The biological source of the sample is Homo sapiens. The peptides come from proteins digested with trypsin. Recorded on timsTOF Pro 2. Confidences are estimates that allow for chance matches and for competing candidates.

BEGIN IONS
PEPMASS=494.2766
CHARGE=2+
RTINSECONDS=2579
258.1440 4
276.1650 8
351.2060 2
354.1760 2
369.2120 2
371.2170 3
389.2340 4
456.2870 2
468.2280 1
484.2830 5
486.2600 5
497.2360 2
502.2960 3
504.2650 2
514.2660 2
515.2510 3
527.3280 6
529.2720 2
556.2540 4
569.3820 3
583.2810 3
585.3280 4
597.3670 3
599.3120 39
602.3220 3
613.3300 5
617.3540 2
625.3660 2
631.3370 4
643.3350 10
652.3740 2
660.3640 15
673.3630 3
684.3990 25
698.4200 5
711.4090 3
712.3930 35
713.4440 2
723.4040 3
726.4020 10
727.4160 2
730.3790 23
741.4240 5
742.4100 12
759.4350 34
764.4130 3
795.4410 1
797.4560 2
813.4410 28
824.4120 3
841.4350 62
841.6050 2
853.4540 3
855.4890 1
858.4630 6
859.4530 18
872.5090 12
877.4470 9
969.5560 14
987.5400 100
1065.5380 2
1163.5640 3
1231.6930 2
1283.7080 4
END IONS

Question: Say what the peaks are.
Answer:
* 258.1440 = y2-18
* 371.2170 = y6-18^2
* 389.2340 = y3
* 456.2870 = a4
* 484.2830 = b4
* 486.2600 = y4-18
* 504.2650 = y4
* 599.3120 = b5
* 643.3350 = y5-17
* 660.3640 = y5
* 684.3990 = a6
* 712.3930 = b6
* 741.4240 = y6-18
* 742.4100 = y6-17
* 759.4350 = y6
* 813.4410 = a7
* 824.4120 = b7-17
* 841.4350 = b7
* 855.4890 = y7-17
* 872.5090 = y7
* 987.5400 = precursor

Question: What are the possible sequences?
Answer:
- DLVRDLEK | near certain

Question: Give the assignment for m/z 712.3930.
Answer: The peak at m/z 712.3930 comes from b6, that is, the first 6 residues (DLVRDL), charge 1+.

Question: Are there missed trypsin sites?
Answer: The number of missed sites is 1: after R4.

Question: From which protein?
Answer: Tripartite motif-containing protein 29 (TRIM29, Q14134), residues 316 to 323.

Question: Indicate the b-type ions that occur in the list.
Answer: b4, b5, b6 and b7.